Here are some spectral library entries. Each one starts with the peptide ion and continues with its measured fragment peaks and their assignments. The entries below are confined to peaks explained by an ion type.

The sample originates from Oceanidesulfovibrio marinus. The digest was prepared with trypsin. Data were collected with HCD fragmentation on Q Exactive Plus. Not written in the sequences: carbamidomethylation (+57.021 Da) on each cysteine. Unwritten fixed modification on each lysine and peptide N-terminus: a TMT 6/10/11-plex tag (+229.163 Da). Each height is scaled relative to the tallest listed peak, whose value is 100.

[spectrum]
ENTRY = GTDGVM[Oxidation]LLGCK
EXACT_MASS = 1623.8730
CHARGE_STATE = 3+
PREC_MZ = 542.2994
593.327(100)(y3) 659.356(54)(b5) 230.170(38)(intact tag) 806.391(37)(b6) 376.275(32)(y1) 536.306(21)(y2) 560.287(19)(b4) 706.411(17)(y4)
919.475(14)(b7) 631.361(9)(a5) 503.266(8)(b3) 819.496(7)(y5) 742.393(6)(b6-CH4SO) 233.132(5)(int. M[Oxidation]L-CO) 268.656(5)(y2^2) 855.480(4)(b7-CH4SO)
641.344(4)(b5-H2O) 388.239(3)(b2) 261.126(3)(int. M[Oxidation]L) 173.056(3)(int. DG) 891.482(2)(a7) 133.043(2)(immonium C(cam))
Estimated probability: 0.99

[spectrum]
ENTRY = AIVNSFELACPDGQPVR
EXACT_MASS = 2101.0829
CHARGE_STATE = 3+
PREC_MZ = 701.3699
990.546(100)(b7) 556.319(46)(y5) 120.081(27)(immonium F) 768.399(26)(y7) 230.170(18)(intact tag) 414.291(16)(b2) 495.219(15)(int. PDGQP) 714.434(13)(b5)
928.430(12)(y8) 175.119(9)(y1) 999.465(8)(y9) 133.043(7)(immonium C(cam)) 861.505(7)(b6) 371.240(7)(y3) 627.397(6)(b4) 513.360(6)(b3)
384.703(5)(y7^2) 696.425(5)(b5-H2O) 398.166(5)(int. PDGQ) 270.108(4)(int. PDG) 102.055(4)(immonium E)
Estimated probability: 0.98

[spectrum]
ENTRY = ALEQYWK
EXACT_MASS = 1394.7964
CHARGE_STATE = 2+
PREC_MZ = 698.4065
376.275(100)(y1) 230.170(96)(intact tag) 301.207(38)(b1) 671.393(27)(b4) 543.335(25)(b3) 562.355(24)(y2) 136.076(20)(immonium Y) 414.292(19)(b2)
725.418(16)(y3) 834.455(16)(b5) 273.212(15)(a1) 853.476(13)(y4) 982.520(12)(y5) 1095.607(12)(y6) 102.055(12)(immonium E) 689.894(11)(precursor-NH3^2)
159.091(8)(immonium W) 1020.535(7)(b6)
Estimated probability: 0.99